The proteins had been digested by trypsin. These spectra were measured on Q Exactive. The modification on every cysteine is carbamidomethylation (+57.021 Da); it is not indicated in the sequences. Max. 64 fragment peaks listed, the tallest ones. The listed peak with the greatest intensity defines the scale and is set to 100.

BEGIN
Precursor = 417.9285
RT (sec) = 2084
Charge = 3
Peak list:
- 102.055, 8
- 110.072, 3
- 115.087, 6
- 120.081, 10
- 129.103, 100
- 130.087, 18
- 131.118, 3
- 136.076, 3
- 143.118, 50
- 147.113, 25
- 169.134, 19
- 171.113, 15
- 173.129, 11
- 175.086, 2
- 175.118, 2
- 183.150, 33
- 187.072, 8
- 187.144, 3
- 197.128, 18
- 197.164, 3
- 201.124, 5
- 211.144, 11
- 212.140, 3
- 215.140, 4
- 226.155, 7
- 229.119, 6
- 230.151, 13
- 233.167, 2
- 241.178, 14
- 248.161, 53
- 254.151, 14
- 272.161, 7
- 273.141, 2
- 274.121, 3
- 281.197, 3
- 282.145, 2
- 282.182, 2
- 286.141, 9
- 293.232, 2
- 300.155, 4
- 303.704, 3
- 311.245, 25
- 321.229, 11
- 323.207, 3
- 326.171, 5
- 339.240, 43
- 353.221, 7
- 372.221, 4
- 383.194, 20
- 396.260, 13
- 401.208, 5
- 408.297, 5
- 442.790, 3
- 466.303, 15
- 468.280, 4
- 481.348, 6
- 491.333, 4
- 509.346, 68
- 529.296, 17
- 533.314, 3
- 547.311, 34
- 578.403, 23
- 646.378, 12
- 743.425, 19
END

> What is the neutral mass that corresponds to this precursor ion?
The calculation (m/z − 1.00728) × 3 returns 1250.764 Da.

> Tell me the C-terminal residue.
Lysine, written K.

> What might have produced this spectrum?
AVKPIPVEGITK, 0.99

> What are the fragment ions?
102.055: E immonium | 129.103: y1-H2O | 130.087: y1-NH3 | 143.118: a2 | 147.113: y1 | 169.134: internal-PV-CO | 171.113: b2 | 183.150: internal-PI-CO | 187.072: internal-EG | 187.144: internal-IT-CO | 197.128: internal-PV | 201.124: y4-NH3^2+ | 211.144: internal-PI | 215.140: internal-IT | 226.155: internal-KP | 229.119: internal-VE | 230.151: y2-H2O | 248.161: y2 | 254.151: internal-GIT-H2O | 272.161: internal-GIT | 281.197: b3-H2O | 282.145: internal-EGI-H2O | 282.182: b3-NH3 | 286.141: internal-VEG | 300.155: internal-EGI | 303.704: b6^2+ | 326.171: internal-PVE | 339.240: internal-KPI | 372.221: y7^2+ | 383.194: internal-PVEG | 396.260: b4 | 468.280: y9-H2O^2+ | 481.348: a5 | 491.333: b5-H2O | 509.346: b5 | 529.296: y5-H2O | 547.311: y5 | 646.378: y6 | 743.425: y7